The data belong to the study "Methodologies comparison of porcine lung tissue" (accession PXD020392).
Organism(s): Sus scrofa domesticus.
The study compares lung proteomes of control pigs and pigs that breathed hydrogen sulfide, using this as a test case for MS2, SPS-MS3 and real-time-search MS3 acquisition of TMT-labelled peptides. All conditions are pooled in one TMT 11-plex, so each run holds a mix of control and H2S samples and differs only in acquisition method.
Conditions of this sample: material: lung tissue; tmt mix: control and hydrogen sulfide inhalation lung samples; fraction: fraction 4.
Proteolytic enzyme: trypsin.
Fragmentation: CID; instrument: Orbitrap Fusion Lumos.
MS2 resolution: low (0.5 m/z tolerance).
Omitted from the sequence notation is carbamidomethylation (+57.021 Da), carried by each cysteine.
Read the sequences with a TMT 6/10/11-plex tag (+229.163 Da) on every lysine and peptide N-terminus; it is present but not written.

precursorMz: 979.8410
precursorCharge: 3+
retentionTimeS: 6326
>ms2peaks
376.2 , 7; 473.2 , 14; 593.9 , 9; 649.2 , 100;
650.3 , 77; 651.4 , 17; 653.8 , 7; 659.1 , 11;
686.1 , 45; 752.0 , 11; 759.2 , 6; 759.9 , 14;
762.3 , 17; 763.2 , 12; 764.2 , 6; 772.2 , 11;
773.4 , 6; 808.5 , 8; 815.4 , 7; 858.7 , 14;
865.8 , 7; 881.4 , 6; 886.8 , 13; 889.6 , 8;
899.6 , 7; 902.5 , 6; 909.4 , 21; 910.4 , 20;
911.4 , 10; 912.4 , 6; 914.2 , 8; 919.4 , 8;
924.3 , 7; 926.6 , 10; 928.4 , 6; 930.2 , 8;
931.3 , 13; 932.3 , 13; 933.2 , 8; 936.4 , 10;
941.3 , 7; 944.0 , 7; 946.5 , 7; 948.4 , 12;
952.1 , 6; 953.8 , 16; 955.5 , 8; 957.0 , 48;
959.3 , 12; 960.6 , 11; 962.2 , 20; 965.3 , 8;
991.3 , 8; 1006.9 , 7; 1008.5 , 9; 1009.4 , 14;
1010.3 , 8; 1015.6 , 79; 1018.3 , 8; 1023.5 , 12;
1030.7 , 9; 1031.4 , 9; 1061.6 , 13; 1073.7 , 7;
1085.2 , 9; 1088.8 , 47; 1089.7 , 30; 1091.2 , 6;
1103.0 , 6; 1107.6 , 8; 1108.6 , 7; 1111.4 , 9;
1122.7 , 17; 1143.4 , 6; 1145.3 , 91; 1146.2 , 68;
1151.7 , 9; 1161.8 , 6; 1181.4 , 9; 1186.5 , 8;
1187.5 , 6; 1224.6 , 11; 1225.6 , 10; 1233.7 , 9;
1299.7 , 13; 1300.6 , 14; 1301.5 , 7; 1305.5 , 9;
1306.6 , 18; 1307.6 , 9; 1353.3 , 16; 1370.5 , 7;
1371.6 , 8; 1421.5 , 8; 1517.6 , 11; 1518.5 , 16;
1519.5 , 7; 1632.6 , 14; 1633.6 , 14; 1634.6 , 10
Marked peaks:
y5: 649.2
b5 or b11^2: 686.1
y6: 762.3
b6: 815.4
y7: 909.4
b7: 928.4
b16^2: 965.3
y8-NH3: 991.3
y8: 1008.5
b18^2: 1088.8
b19^2: 1145.3
b9: 1186.5
b9 isotope: 1187.5
b22-H2O^2 or b10: 1299.7
y11: 1305.5
b11: 1370.5
b12: 1517.6
b13: 1632.6
b13 isotope: 1633.6
Possible peptides:
  AADQAELEEIAFDPSLVFIPTEFR: 99%
PTMs: only the fixed ones
Molecular formula: C132[13C]4H206N29[15N]O42
Calculated mass: 2936.5010 Da
Intensity explained: 30%
Cleavages seen: 10 of 23
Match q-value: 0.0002
Neutral mass: 2936.501 Da
Order not fixed by the main ion series: A1-E6, I10-A11, P14-L16, P20-R24